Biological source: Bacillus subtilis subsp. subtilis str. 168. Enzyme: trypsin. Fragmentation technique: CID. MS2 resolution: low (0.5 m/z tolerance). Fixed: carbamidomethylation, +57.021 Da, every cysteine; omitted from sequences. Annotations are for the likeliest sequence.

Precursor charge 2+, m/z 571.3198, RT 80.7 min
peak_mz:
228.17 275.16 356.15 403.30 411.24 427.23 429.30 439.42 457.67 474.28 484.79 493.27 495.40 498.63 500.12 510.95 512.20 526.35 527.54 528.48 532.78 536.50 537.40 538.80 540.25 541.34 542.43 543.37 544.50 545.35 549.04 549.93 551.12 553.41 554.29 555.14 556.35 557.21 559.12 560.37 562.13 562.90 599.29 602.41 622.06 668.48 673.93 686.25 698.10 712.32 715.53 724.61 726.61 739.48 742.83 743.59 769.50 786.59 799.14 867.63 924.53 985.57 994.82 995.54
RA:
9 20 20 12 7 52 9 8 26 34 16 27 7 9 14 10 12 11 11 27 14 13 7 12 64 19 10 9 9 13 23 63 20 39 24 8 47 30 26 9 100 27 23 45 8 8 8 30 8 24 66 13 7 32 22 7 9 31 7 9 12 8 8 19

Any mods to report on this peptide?
Yes - carbamylation on the N-terminus.

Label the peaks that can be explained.
275.16,y3
403.30,y4
474.28,y5
602.41,y6
715.53,y7
786.59,y8
985.57,y10
493.27,y10^2+
228.17,b2
356.15,b3
427.23,b4
540.25,b5
668.48,b6
739.48,b7
867.63,b8
924.53,b9
995.54,b10
562.13,parent-H2O^2+
541.34,b5 13C

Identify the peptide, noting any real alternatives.
- (carb)-LAQAIQAQGAK | 0.90

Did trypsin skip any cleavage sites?
No site was missed.